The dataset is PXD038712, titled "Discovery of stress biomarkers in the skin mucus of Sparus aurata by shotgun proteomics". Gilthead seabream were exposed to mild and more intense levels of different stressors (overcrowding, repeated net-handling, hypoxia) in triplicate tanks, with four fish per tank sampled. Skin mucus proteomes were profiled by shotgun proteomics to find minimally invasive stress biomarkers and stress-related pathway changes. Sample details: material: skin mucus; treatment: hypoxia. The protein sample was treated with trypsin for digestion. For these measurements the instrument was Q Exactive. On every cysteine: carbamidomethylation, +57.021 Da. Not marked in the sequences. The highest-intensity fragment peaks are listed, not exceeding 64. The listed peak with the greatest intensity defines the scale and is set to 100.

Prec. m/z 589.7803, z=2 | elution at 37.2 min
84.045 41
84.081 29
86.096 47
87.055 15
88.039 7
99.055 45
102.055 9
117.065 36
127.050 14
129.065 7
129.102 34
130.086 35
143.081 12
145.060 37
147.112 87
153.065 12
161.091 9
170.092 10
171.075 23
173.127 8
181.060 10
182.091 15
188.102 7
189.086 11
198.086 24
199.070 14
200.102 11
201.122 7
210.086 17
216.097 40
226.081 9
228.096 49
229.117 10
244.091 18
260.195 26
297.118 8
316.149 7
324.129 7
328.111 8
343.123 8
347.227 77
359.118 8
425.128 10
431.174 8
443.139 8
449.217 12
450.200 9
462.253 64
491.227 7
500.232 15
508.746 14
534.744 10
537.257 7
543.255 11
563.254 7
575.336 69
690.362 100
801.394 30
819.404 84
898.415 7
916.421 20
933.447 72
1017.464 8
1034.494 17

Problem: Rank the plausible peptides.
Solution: GSTNEDLDSLK
Posterior probability: 0.99
Other contenders: none close

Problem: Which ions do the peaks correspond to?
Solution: 84.045 is imm. E-H2O; 84.081 is imm. K-NH3; 86.096 is imm. L/I; 87.055 is imm. N; 88.039 is imm. D; 102.055 is imm. E; 117.065 is a2; 127.050 is b2-H2O; 129.102 is y1-H2O; 130.086 is y1-NH3; 145.060 is b2; 147.112 is y1; 161.091 is int(ST-CO); 171.075 is int(ST-H2O); 173.127 is int(SL-CO); 188.102 is int(TN-CO); 189.086 is int(ST); 198.086 is int(TN-H2O); 201.122 is int(SL); 216.097 is int(TN); 226.081 is int(NE-H2O); 228.096 is b3-H2O; 229.117 is int(DL); 244.091 is int(NE); 260.195 is y2; 316.149 is int(LDS); 343.123 is b4-NH3; 347.227 is y3; 359.118 is int(NED); 431.174 is int(DLDS); 462.253 is y4; 508.746 is y9-H2O++; 575.336 is y5; 690.362 is y6; 801.394 is y7-H2O; 819.404 is y7; 916.421 is y8-NH3; 933.447 is y8; 1017.464 is y9-NH3; 1034.494 is y9

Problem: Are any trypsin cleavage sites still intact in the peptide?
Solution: No.